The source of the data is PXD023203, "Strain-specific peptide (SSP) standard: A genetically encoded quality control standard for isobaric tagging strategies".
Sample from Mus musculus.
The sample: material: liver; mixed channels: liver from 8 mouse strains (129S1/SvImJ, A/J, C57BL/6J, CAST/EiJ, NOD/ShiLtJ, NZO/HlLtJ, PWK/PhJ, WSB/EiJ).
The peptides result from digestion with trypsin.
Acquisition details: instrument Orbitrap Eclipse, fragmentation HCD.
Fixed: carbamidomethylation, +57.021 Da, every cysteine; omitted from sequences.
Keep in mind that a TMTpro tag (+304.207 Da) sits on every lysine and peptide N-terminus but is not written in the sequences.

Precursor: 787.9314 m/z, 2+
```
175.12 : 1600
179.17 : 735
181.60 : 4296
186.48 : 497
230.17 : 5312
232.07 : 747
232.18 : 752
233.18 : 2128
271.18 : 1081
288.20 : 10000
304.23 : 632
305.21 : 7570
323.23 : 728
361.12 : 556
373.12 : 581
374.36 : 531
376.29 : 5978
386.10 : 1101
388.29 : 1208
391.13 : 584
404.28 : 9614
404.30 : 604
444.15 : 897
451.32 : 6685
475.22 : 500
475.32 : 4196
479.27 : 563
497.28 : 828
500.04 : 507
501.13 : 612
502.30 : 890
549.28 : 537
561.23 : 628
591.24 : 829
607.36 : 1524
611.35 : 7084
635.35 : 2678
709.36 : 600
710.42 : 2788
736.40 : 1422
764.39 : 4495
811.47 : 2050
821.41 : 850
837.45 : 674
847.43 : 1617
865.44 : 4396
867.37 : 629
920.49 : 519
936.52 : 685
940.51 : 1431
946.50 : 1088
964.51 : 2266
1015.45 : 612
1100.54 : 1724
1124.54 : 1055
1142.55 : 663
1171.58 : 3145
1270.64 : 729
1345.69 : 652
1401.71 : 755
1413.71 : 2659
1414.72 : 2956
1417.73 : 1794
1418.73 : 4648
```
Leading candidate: VACETVCK, probability 99%
PTMs: only the fixed ones
Theoretical neutral mass: 1573.8453 Da
Precursor error: +1.9 ppm
Intensity explained: 58%
Backbone bonds with an ion: 7 of 7
Organism: Mus musculus
Stretches of unproven order: none
Peaks accounted for: 232.07 [int(AC)]; 305.21 [cleaved tag]; 361.12 [int(ACE)]; 373.12 [int(CET-H2O)]; 376.29 [a1]; 391.13 [int(CET)]; 404.28 [b1]; 451.32 [y1]; 475.32 [b2]; 607.36 [a3]; 611.35 [y2]; 635.35 [b3]; 710.42 [y3]; 736.40 [a4]; 764.39 [b4]; 811.47 [y4]; 837.45 [a5]; 847.43 [b5-H2O]; 865.44 [b5]; 936.52 [a6]; 940.51 [y5]; 946.50 [b6-H2O]; 964.51 [b6]; 1100.54 [y6]; 1124.54 [b7]; 1171.58 [y7]